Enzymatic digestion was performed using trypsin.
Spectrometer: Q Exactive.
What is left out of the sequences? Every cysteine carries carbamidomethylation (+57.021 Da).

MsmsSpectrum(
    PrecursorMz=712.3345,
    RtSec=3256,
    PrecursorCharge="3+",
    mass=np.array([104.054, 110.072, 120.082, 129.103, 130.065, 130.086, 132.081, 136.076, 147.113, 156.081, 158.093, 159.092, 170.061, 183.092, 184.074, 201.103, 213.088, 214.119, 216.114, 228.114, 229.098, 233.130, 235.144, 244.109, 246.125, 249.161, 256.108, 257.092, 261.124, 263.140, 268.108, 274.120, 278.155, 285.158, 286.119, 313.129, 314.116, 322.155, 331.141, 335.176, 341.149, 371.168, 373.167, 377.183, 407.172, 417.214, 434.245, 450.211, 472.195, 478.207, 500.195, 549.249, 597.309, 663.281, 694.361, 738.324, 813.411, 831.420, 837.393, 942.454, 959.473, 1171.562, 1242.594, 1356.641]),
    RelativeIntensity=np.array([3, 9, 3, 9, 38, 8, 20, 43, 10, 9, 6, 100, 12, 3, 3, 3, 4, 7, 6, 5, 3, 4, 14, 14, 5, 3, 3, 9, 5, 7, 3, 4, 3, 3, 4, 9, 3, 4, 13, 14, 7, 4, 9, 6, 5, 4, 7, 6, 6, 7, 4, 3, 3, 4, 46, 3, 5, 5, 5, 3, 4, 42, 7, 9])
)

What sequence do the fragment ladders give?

The precursor, m/z 712.3345 with charge state 3+, has neutral mass 2133.982 Da.

y series | from C-terminus | start H2O + H+ (19.018):
y1 147.113: +128.095 = K
y2 278.155: +131.042 = M
y3 335.176: +57.021 = G
y4 434.245: +99.069 = V
y5 597.309: +163.064 = Y
y6 694.361: +97.052 = P
y7 831.420: +137.059 = H
y8 959.473: +128.053 = Q
y10 1171.562: +212.089 = a gap that fits D + P (order open)
y11 1242.594: +71.032 = A
y12 1356.641: +114.047 = N
Difference between MH+ and the last y ion: 778.35 = a stretch of undetermined residues

b series, read from the N-terminus, beginning at a proton (1.007):
b2 274.120: +273.113 = a gap that fits C(+57.02) + L/I, or S + W (order open)
b3 331.141: +57.021 = G

Given the precursor mass, the b ion at 331.141 and the y ion at 1356.641 break bonds that are 448.21 apart: a stretch of undetermined residues

Putting the steps together: [273.113]G[448.21]NA[212.089]QHPYVGMK. This is not a full sequence.

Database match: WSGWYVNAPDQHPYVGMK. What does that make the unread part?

WS accounts for the 273.113 gap (calc. 273.111).
WYV accounts for the 448.21 gap (calc. 448.211).
PD accounts for the 212.089 gap (calc. 212.080).
Calculated mass 2133.973 Da; observed 2133.982 Da.

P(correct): 99%
Fragment assignments:
mz,ion
147.113,y1
278.155,y2
335.176,y3
434.245,y4
597.309,y5
694.361,y6
831.420,y7
959.473,y8
1171.562,y10
1242.594,y11
1356.641,y12
274.120,b2
331.141,b3
129.103,y1-H2O
130.086,y1-NH3
417.214,y4-NH3
942.454,y8-NH3
256.108,b2-H2O
313.129,b3-H2O
246.125,a2
213.088,internal PD
214.119,internal VN
216.114,internal GW-CO
233.130,internal PY-CO
235.144,internal YV-CO
244.109,internal GW
261.124,internal PY
263.140,internal YV
285.158,internal VNA
341.149,internal PDQ
377.183,internal YVN
407.172,internal GWY
478.207,internal PDQH
738.324,internal PDQHPY
104.054,imm(M)
110.072,imm(H)
136.076,imm(Y)
159.092,imm(W)